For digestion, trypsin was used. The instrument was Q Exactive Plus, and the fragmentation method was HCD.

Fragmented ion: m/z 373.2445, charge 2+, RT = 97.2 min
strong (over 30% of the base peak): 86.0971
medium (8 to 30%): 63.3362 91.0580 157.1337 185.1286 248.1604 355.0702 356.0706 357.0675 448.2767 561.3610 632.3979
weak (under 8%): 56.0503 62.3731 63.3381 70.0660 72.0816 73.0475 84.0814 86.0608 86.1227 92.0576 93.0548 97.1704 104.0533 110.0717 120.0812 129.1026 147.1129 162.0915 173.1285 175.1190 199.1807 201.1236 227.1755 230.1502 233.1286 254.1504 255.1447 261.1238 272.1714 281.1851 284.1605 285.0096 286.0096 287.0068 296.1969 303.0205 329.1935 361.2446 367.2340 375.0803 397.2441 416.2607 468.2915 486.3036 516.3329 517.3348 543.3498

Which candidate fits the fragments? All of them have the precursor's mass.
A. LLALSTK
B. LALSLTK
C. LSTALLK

B fits best.

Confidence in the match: 99%
Marked peaks:
| m/z | ion |
|---|---|
| 84.0814 | imm K-NH3 |
| 86.0971 | imm L/I |
| 129.1026 | y1-H2O+ |
| 147.1129 | y1+ |
| 157.1337 | a2+ |
| 173.1285 | int LS-CO |
| 185.1286 | b2+ |
| 201.1236 | int LS |
| 230.1502 | y2-H2O+ |
| 248.1604 | y2+ |
| 281.1851 | y5++ |
| 361.2446 | y3+ |
| 367.2340 | b4-H2O+ |
| 448.2767 | y4+ |
| 543.3498 | y5-H2O+ |
| 561.3610 | y5+ |
| 632.3979 | y6+ |